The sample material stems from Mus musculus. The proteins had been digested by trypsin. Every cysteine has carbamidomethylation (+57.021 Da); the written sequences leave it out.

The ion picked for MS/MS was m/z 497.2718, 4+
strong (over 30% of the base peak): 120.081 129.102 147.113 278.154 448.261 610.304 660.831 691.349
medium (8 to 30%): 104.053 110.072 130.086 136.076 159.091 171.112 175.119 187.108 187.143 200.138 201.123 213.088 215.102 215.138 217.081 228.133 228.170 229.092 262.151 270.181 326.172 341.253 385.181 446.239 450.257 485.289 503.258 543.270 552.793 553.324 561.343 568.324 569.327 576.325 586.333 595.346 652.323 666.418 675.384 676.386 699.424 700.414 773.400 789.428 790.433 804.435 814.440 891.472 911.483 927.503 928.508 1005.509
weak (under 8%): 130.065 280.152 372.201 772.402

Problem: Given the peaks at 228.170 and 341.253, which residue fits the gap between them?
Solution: The step is 113.083; leucine or isoleucine (L/I) has residue mass 113.084 and matches it.

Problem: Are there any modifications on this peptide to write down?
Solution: No, none to report.

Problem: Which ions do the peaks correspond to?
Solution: 159.091: immonium W | 175.119: y1 | 228.170: b2 | 262.151: y2 | 280.152: y4-NH3++ | 326.172: internal-IPD | 341.253: b3 | 446.239: y7++ | 503.258: y8++ | 552.793: y9++ | 576.325: y4 | 610.304: y10++ | 652.323: y11-NH3++ | 660.831: y11++ | 666.418: b6 | 691.349: y5 | 804.435: y6 | 891.472: y7 | 1005.509: y8

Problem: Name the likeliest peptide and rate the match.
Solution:
  VKIPDLTDVNSIDKWSR - almost certain, 99%
Probably co-isolated: KGWLTINNIGIMK [z=3] - 147.113: y1 | 278.154: y2 | 372.201: b3 | 448.261: y4 | 485.289: b4 | 561.343: y5 | 586.333: b5 | 675.384: y6 | 789.428: y7 | 927.503: b8